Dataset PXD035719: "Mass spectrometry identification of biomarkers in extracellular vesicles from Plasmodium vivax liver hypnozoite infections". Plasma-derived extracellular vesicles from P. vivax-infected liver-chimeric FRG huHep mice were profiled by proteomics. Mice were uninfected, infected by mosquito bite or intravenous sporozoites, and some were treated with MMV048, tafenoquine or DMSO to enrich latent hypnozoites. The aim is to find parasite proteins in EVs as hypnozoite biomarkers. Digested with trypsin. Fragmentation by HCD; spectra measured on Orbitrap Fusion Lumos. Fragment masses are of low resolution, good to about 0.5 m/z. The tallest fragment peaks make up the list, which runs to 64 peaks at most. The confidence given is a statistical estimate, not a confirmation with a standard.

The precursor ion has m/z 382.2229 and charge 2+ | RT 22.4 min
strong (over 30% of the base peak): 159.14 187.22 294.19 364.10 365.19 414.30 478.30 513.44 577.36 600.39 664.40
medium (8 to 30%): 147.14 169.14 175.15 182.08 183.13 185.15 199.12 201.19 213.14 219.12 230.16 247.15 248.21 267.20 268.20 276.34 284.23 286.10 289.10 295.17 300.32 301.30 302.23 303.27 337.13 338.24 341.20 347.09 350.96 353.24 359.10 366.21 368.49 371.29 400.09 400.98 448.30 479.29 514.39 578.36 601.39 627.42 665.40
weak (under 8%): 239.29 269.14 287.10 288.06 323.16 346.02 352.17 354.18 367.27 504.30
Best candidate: VSVIAM(ox)K - almost certain
Formula: C33H62N8O10S; Error: +0.4 ppm; Explained intensity: 45%; Backbone bonds with an ion: 6 of 6; Residues the ladder does not order: none
Matched peaks: 147.14 is y1, 159.14 is a2, 169.14 is b2-H2O, 187.22 is b2, 268.20 is b3-H2O, 286.10 is b3, 294.19 is y2, 365.19 is y3, 366.21 is y3 13C, 478.30 is y4, 479.29 is y4 13C, 577.36 is y5, 578.36 is y5 13C, 664.40 is y6, 665.40 is y6 13C